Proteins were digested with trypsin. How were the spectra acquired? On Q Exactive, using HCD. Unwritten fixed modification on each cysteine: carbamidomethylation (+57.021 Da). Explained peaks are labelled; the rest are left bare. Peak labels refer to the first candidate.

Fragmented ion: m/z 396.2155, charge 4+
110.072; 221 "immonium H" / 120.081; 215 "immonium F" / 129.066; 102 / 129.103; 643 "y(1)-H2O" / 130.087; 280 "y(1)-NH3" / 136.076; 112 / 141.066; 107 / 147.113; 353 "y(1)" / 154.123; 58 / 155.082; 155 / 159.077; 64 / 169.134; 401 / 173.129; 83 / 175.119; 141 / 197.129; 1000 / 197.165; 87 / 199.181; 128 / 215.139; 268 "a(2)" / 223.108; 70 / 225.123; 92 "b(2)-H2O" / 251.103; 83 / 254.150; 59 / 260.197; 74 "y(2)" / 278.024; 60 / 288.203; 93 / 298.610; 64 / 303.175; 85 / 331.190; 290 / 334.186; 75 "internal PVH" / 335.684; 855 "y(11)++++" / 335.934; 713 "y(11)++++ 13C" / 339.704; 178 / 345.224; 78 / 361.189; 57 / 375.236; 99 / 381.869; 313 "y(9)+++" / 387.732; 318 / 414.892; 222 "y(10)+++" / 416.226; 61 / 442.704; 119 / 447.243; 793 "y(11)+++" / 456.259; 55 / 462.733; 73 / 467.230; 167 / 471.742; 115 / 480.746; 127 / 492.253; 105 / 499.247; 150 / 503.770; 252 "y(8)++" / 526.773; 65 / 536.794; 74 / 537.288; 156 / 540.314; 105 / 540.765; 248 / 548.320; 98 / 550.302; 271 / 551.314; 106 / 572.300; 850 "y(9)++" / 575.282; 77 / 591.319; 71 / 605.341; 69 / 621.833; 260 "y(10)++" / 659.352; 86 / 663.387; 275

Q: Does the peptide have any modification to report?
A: The answer is no.

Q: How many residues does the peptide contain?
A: 13 residues in total.

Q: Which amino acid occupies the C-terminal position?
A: Lysine (K).

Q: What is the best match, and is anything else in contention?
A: ELPVHAQRDEFLK
Posterior probability: 99%
Also possible: none close